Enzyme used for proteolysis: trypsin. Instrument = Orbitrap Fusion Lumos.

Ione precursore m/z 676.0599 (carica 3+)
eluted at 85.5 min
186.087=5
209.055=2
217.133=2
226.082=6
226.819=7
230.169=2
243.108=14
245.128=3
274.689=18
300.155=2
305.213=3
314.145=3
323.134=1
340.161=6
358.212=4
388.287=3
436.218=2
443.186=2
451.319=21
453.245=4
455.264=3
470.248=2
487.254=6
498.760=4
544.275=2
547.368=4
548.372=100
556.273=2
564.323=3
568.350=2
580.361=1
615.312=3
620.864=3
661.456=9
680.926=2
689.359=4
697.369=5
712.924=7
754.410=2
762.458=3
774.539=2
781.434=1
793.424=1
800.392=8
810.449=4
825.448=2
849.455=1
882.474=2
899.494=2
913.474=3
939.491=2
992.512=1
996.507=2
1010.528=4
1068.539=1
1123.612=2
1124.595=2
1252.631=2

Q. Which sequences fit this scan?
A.
#1 NQPLPFLEGAGQIIPK(+304.21) - almost certain, 99%

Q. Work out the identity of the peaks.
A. 186.087 = GQ internal; 217.133 = PF-CO internal; 226.082 = b2-NH3; 243.108 = b2; 245.128 = PF internal; 274.689 = y2^2+; 300.155 = LEG internal; 305.213 = intact tag; 314.145 = GAGQ internal; 323.134 = b3-NH3; 340.161 = b3; 358.212 = LPF internal; 436.218 = b4-NH3; 451.319 = y1; 453.245 = b4; 455.264 = PLPF internal; 487.254 = PFLE internal; 544.275 = PFLEG internal; 548.372 = y2; 568.350 = PLPFL internal; 615.312 = PFLEGA internal; 661.456 = y3; 697.369 = b6; 774.539 = y4; 793.424 = b7-NH3; 810.449 = b7; 939.491 = b8; 996.507 = b9; 1252.631 = b12

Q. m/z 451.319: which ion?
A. m/z 451.319 is assigned as y1, that is, the last residue (K), charge 1+.

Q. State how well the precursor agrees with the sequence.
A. Calc. m/z 676.0601, error -0.2 ppm.

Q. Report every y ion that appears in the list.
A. y1, y2, y3 and y4.